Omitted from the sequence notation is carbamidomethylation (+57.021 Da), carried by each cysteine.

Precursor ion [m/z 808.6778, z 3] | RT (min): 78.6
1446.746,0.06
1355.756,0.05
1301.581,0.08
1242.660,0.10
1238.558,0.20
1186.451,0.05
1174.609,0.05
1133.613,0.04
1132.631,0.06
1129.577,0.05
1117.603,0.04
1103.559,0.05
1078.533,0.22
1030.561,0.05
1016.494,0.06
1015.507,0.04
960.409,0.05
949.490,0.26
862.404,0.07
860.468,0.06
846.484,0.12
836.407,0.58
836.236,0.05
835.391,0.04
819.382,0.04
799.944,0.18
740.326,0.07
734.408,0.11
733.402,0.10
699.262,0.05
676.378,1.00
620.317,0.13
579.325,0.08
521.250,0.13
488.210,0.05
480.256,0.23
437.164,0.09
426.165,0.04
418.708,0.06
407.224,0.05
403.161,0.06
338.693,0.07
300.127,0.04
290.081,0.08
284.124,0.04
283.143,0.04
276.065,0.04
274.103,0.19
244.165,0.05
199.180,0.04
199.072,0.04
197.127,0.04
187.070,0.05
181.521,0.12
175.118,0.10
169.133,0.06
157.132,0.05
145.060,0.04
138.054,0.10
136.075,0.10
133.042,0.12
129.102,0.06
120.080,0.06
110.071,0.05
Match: SGEYFDSTNNACELCPVGTFR [0.99]
Modified residues: only the fixed ones; Monoisotopic mass: 2423.0158 Da; Error: -1.7 ppm; Backbone bonds with an ion: 12 of 20; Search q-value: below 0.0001; Precursor neutral mass: 2423.012 Da
Labelled peaks:
1446.746,0.06 <unassigned>
1355.756,0.05 <unassigned>
1301.581,0.08 <unassigned>
1242.660,0.10 <unassigned>
1238.558,0.20 <y10>
1186.451,0.05 <unassigned>
1174.609,0.05 <unassigned>
1133.613,0.04 <unassigned>
1132.631,0.06 <unassigned>
1129.577,0.05 <unassigned>
1117.603,0.04 <unassigned>
1103.559,0.05 <unassigned>
1078.533,0.22 <y9>
1030.561,0.05 <unassigned>
1016.494,0.06 <unassigned>
1015.507,0.04 <unassigned>
960.409,0.05 <unassigned>
949.490,0.26 <y8>
862.404,0.07 <unassigned>
860.468,0.06 <unassigned>
846.484,0.12 <unassigned>
836.407,0.58 <y7>
836.236,0.05 <unassigned>
835.391,0.04 <unassigned>
819.382,0.04 <y7-17>
799.944,0.18 <unassigned>
740.326,0.07 <unassigned>
734.408,0.11 <unassigned>
733.402,0.10 <unassigned>
699.262,0.05 <b6>
676.378,1.00 <y6>
620.317,0.13 <unassigned>
579.325,0.08 <y5>
521.250,0.13 <unassigned>
488.210,0.05 <unassigned>
480.256,0.23 <y4>
437.164,0.09 <b4>
426.165,0.04 <int. YFD>
418.708,0.06 <y7^2>
407.224,0.05 <unassigned>
403.161,0.06 <int. CEL>
338.693,0.07 <y6^2>
300.127,0.04 <unassigned>
290.081,0.08 <int. CE>
284.124,0.04 <unassigned>
283.143,0.04 <unassigned>
276.065,0.04 <unassigned>
274.103,0.19 <b3>
244.165,0.05 <unassigned>
199.180,0.04 <unassigned>
199.072,0.04 <unassigned>
197.127,0.04 <int. PV>
187.070,0.05 <int. GE>
181.521,0.12 <unassigned>
175.118,0.10 <y1>
169.133,0.06 <int. PV-28>
157.132,0.05 <unassigned>
145.060,0.04 <b2>
138.054,0.10 <unassigned>
136.075,0.10 <Imm-Y>
133.042,0.12 <Imm-C(cam)>
129.102,0.06 <unassigned>
120.080,0.06 <Imm-F>
110.071,0.05 <unassigned>

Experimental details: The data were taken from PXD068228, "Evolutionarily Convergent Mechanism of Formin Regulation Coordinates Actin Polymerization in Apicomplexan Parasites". The sample comes from Toxoplasma gondii ME49. Sample details: strain: ME49; extract: in-gel tryptic digest. Peptides were produced with trypsin as the protease. Recorded on Orbitrap Eclipse.